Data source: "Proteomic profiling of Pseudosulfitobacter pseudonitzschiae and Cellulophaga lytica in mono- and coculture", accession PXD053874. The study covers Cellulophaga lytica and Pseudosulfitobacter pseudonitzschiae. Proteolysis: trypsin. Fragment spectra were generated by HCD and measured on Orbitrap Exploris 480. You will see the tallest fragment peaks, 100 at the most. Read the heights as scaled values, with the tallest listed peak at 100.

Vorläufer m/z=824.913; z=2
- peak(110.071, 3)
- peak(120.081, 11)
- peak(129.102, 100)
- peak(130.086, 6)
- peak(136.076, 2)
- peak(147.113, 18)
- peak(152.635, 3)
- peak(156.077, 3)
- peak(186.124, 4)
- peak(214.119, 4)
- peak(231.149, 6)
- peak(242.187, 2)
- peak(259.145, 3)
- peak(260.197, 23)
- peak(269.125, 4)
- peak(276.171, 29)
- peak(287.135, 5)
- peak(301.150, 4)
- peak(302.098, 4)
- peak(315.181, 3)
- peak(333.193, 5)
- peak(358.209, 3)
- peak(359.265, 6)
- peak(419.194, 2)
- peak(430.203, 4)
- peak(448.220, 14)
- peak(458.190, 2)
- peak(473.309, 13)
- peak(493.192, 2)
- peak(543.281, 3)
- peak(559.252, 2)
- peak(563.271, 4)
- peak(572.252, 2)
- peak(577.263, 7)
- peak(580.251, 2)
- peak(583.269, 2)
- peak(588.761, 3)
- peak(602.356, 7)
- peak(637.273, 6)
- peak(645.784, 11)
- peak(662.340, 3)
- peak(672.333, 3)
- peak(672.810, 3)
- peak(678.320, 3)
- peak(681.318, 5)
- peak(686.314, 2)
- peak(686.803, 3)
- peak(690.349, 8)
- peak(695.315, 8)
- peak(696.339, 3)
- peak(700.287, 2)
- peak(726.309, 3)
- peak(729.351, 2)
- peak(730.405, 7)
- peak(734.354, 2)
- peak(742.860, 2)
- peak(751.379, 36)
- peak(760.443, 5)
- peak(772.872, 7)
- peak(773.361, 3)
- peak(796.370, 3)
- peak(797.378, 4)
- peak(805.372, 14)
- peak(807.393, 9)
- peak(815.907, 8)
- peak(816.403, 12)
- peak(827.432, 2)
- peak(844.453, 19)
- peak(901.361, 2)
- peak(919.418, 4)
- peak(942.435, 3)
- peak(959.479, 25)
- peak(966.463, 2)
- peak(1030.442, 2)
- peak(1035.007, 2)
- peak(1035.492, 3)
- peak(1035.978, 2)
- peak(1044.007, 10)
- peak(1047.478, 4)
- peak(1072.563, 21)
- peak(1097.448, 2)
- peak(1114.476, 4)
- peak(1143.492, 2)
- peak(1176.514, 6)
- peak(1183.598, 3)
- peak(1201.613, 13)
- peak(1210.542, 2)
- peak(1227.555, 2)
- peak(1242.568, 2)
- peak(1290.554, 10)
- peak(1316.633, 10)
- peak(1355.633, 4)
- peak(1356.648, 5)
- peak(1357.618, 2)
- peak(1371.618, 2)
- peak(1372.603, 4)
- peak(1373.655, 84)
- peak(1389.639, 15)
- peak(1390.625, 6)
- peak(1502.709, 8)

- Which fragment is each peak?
  y1 at 147.113 | y2 at 260.197 | y3 at 359.265 | y4 at 473.309 | y5 at 602.356 | y6 at 730.405 | y7 at 844.453 | y8 at 959.479 | y9 at 1072.563 | y10 at 1201.613 | y11 at 1316.633 | y12 at 1373.655 | y13 2+ at 751.379 | b2 at 276.171 | b3 at 333.193 | b4 at 448.220 | b5 at 577.263 | b6 at 690.349 | b7 at 805.372 | b8 at 919.418 | b9 at 1047.478 | b10 at 1176.514 | b10 2+ at 588.761 | b11 at 1290.554 | b11 2+ at 645.784 | b12 at 1389.639 | b12 2+ at 695.315 | b13 at 1502.709 | y1-H2O at 129.102 | y1-NH3 at 130.086 | y2-H2O at 242.187 | y7-NH3 at 827.432 | y10-H2O at 1183.598 | y12-H2O at 1355.633 | y12-H2O 2+ at 678.320 | b2-NH3 at 259.145 | b3-H2O at 315.181 | b4-H2O at 430.203 | b5-H2O at 559.252 | b6-H2O at 672.333 | b9-NH3 at 1030.442 | b10-NH3 2+ at 580.251 | b11-NH3 2+ at 637.273 | b12-H2O at 1371.618 | b12-NH3 at 1372.603 | b12-H2O 2+ at 686.314 | b12-NH3 2+ at 686.803 | b13-H2O 2+ at 742.860 | precursor-H2O 2+ at 815.907 | precursor-NH3 2+ at 816.403 | internal KG at 186.124 | internal NV at 214.119 | internal KGD at 301.150 | internal GDE at 302.098 | F immonium at 120.081

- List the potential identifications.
  - FKGDELDNQENVLK (prob. 99%)